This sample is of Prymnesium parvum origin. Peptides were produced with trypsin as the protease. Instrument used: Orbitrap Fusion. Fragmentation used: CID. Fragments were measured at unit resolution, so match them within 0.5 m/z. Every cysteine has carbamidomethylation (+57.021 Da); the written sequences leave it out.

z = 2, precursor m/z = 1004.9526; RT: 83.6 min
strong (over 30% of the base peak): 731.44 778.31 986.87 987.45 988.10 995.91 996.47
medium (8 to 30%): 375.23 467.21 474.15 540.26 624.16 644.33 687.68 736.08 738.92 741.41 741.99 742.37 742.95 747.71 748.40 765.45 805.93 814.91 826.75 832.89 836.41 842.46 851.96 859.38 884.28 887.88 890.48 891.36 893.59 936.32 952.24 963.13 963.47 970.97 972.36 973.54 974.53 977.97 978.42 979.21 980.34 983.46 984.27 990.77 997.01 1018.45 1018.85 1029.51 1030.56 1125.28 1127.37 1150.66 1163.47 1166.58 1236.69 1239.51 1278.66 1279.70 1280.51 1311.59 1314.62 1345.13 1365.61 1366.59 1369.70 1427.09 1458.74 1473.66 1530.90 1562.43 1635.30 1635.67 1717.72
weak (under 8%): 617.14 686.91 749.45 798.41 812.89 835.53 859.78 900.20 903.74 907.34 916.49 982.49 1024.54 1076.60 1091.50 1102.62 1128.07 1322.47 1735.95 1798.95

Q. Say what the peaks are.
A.
y3 375.23
y6 644.33
y7 731.44
y8-NH3 842.46
y8 859.38
y16²⁺ 887.88
b8-NH3 963.47
y9 972.36
y9 iso1 973.54
b8 980.34
parent-H2O²⁺ 995.91
y10 1029.51
y10 iso1 1030.56
b10 1150.66
y11 1166.58
b11 1278.66
b11 iso1 1279.70
b12 1365.61
b12 iso1 1366.59

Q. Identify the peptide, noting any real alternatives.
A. SFFDMTNHGLQSGPDVEK, probability 0.99